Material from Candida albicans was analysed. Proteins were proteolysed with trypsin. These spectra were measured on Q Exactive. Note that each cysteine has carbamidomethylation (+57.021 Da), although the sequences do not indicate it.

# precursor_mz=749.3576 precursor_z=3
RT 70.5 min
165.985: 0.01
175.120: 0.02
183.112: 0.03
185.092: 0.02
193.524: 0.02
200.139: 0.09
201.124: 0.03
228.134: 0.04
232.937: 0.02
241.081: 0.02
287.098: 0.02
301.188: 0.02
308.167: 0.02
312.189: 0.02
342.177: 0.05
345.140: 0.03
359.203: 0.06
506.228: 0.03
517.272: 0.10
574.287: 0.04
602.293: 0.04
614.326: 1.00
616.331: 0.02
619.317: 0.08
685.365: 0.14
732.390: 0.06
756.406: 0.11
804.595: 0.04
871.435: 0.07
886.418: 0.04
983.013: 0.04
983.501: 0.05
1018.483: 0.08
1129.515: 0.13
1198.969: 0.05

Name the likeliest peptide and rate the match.
* NLYDLLGNDVEEDAAPSAPSR: 0.99

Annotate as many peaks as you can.
ion	m/z
y1	175.120
y3	359.203
y5	517.272
y6	614.326
y7	685.365
y8	756.406
y9	871.435
y11	1129.515
b2	228.134
b4	506.228
b5	619.317
b6	732.390
b9	1018.483
y3-NH3	342.177
b5-NH3	602.293
b8-NH3	886.418
a2	200.139
internal PS	185.092
internal GND	287.098

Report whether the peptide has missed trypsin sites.
The peptide contains none.